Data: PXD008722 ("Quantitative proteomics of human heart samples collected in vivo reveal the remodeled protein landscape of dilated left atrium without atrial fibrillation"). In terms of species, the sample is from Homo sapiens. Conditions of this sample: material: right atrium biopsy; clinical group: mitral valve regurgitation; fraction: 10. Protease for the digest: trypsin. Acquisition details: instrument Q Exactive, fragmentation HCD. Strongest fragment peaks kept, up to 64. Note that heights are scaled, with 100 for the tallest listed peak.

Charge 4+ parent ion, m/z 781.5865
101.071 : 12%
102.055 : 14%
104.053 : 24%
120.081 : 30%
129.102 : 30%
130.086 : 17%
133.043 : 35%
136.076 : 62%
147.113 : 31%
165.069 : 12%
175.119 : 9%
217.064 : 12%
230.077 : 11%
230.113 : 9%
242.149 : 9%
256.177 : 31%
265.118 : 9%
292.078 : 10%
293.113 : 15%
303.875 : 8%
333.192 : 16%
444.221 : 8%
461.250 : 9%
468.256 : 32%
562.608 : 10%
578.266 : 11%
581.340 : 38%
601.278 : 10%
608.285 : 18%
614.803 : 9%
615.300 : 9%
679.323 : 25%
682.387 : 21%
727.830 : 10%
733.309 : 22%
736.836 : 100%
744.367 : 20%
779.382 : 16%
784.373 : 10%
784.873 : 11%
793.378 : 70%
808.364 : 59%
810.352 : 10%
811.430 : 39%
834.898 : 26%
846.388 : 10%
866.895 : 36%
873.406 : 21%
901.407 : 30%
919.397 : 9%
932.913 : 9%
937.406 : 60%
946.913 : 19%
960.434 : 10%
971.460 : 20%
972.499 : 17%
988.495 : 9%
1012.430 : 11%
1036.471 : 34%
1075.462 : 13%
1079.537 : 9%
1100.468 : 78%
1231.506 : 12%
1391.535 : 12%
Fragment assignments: 101.071: immonium Q, 102.055: immonium E, 104.053: immonium M, 120.081: b2-NH3(2+), 129.102: y1-H2O, 130.086: y1-NH3, 133.043: immonium C(cam), 136.076: immonium Y, 147.113: y1, 256.177: b2, 265.118: int YE-CO, 292.078: int C[+57.0215]M, 293.113: int YE, 333.192: y2, 444.221: y3-NH3, 461.250: y3, 468.256: b4, 578.266: b14(3+), 581.340: b5, 608.285: y4, 614.803: b10(2+), 615.300: b10(2+) isotope, 679.323: b11(2+), 682.387: b6, 727.830: b12-H2O(2+), 736.836: b12(2+), 744.367: y6-CH4SO, 784.373: b13-H2O(2+), 784.873: b13-NH3(2+), 793.378: b13(2+), 808.364: y6, 811.430: b7, 866.895: b14(2+), 873.406: y7-CH4SO, 919.397: y7-H2O, 937.406: y7, 946.913: b15(2+), 971.460: b8, 1012.430: b16(2+), 1036.471: y8-CH4SO, 1100.468: y8, 1231.506: y9, 1391.535: y10
Peptide candidates: {"RVPDITEC[+57.0215]KEEDIM[+15.9949]C[+57.0215]MYEAEM[+15.9949]QWK": "99%"}
Modifications: carbamidomethylation on C8, oxidation on M14, carbamidomethylation on C15 and oxidation on M21 | Chemical formula: C130H203N33O46S5 | Precursor error: +0.2 ppm | Share of listed intensity explained: 81% | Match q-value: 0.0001 | Organism: Homo sapiens | Order not shown by the fragments: R1-V2, P3-D4, K9-E10, A19-E20